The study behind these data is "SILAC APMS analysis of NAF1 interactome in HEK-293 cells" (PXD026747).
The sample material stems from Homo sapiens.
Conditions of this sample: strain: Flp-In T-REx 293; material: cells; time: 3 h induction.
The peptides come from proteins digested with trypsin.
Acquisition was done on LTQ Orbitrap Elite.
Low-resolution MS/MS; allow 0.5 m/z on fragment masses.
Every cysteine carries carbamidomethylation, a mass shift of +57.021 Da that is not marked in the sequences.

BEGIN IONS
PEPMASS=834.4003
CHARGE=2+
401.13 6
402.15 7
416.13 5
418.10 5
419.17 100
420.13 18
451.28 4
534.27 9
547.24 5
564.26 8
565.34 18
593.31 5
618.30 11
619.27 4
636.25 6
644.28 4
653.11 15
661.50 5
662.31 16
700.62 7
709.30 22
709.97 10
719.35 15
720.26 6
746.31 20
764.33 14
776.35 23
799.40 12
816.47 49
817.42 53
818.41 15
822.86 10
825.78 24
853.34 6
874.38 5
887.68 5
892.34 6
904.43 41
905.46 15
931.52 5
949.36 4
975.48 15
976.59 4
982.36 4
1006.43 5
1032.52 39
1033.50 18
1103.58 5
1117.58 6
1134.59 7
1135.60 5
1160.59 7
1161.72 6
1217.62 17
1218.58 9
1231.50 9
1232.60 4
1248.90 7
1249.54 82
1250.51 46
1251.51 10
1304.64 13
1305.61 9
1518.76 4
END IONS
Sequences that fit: {"SYLSGGAGAAGGGGADPGNK[+4.0251]": "firm"}
Monoisotopic mass: 1666.7849 Da
Share of listed intensity explained: 80%
Cleavages seen: 13 of 19
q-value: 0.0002
Measured neutral mass: 1666.786 Da
Labelled peaks:
419.17  y4
534.27  y5
662.31  y7
719.35  y8
776.35  y9
904.43  y11
975.48  y12
1032.52  y13
1103.58  y14
1160.59  y15
1217.62  y16
1304.64  y17
653.11  y17 2+
709.30  y18 2+
451.28  b4
565.34  b6
636.25  b7
764.33  b9
892.34  b11
949.36  b12
1006.43  b13
1134.59  b15
1249.54  b16
402.15  y4-NH3
644.28  y7-H2O
547.24  b6-H2O
618.30  b7-H2O
746.31  b9-H2O
817.42  b10-H2O
874.38  b11-H2O
931.52  b12-H2O
1231.50  b16-H2O
420.13  y4 13C
720.26  y8 13C
818.41  b10-H2O 13C
905.46  y11 13C
976.59  y12 13C
1033.50  y13 13C
1135.60  b15 13C
1161.72  y15 13C
1218.58  y16 13C
1232.60  b16-H2O 13C
1250.51  b16 13C
1305.61  y17 13C